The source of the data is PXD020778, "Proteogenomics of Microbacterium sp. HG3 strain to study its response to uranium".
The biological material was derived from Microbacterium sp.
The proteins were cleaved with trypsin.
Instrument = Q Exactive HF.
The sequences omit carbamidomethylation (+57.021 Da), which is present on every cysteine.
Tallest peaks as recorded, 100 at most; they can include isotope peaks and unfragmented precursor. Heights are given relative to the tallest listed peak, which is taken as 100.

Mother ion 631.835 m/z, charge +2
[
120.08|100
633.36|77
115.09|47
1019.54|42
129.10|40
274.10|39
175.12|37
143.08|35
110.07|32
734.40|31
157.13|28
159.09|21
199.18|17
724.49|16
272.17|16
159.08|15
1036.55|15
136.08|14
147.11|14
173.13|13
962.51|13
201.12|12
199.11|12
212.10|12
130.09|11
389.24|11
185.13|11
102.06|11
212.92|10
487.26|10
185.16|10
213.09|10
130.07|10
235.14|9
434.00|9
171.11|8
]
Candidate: AATGDLTPFIEK
How sure: confident
Modified residues: none
Formula: C57H91N13O19
Calculated monoisotopic mass: 1261.6554 Da
Bonds covered: 6 of 11
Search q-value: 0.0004
Residues the ladder does not order: D5-L6, T7-F9, I10-E11
What each peak is: 147.11: y1 +K, 389.24: y3 +IE, 734.40: y6 +TPF, 962.51: y8 +DL, 1019.54: y9 +G, 143.08: b2 +AA, 129.10: y1-18, 130.09: y1-17, 115.09: a2, 159.08: TG internal, 171.11: TP-28 internal, 199.11: TP internal, 274.10: TGD internal, 487.26: PFIE internal, 102.06: Imm-E, 120.08: Imm-F